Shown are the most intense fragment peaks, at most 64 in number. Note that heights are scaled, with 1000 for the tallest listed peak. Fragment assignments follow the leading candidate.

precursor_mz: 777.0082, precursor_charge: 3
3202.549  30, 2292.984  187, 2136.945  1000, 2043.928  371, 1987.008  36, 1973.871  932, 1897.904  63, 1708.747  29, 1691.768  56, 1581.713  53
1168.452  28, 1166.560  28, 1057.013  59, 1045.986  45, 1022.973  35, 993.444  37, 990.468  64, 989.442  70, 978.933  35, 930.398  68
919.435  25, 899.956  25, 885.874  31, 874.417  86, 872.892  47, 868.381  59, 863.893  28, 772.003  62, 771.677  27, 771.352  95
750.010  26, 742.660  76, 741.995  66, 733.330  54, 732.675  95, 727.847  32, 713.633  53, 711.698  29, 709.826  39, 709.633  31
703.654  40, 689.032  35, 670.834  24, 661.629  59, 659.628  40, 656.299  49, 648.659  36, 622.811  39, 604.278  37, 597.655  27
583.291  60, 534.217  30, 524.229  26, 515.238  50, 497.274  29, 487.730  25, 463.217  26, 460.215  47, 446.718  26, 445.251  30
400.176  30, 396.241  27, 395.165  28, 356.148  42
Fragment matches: nothing assigned
Suggested sequence: none found

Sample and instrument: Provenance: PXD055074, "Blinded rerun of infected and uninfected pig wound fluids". The specimen is from Sus scrofa domesticus. Recorded for this sample: material: wound fluid from dressing; time: 24 hours post infection (day 1); extract: endogenous peptides (30 kDa filtrate). Cleaved with trypsin. Data acquired on timsTOF HT.